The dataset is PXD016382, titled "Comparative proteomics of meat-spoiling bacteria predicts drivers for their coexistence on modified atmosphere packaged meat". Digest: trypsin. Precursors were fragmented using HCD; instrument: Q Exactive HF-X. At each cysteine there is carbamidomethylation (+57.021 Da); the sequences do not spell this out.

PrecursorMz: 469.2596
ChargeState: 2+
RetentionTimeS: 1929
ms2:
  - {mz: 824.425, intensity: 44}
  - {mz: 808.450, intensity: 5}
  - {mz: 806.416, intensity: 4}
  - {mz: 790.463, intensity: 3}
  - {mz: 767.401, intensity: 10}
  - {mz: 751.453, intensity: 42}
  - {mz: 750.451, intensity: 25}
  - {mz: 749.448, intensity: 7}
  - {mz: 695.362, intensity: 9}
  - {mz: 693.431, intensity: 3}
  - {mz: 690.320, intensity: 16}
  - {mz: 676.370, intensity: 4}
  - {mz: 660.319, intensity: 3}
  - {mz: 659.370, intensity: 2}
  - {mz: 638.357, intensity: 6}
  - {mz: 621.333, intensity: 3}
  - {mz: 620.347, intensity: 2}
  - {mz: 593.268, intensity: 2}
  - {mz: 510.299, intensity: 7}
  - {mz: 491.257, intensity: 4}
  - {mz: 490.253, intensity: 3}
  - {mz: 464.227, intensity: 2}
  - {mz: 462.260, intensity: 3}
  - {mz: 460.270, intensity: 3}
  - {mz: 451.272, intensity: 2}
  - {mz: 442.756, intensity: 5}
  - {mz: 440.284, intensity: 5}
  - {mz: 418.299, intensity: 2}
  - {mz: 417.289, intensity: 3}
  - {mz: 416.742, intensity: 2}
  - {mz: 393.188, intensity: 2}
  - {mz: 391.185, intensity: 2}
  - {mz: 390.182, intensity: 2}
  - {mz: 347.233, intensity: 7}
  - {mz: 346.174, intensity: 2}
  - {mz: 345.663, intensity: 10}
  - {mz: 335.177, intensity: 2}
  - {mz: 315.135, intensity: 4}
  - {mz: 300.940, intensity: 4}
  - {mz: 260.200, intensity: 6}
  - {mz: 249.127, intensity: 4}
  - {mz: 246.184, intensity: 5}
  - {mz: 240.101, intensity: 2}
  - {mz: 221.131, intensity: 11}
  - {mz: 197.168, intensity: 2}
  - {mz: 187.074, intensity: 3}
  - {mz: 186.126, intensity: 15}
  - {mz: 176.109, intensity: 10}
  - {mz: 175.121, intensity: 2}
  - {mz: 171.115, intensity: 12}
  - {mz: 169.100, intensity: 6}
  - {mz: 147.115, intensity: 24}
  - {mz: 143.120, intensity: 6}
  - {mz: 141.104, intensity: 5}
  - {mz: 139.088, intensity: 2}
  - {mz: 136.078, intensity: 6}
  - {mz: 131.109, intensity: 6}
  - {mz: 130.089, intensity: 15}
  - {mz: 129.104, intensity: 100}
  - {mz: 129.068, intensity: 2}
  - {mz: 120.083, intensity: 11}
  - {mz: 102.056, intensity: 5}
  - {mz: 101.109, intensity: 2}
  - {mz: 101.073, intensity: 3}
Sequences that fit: {"LGEQYTVK": "high, 99%"}
Calculated mass: 936.4916 Da | Mass error: +13.9 ppm | Backbone bonds with an ion: 7 of 7 | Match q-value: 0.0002 | Observed mass: 936.505 Da | Stretches of unproven order: none
Fragment ions:
ion	m/z
y1	147.115
y2	246.184
y3	347.233
y4	510.299
y5	638.357
y6	767.401
y7	824.425
b2	171.115
y1-H2O	129.104
y1-NH3	130.089
y5-H2O	620.347
y5-NH3	621.333
y7-H2O	806.416
a2	143.120
internal GEQ	315.135
immonium Q	101.073
immonium K	101.109
immonium E	102.056
immonium Y	136.078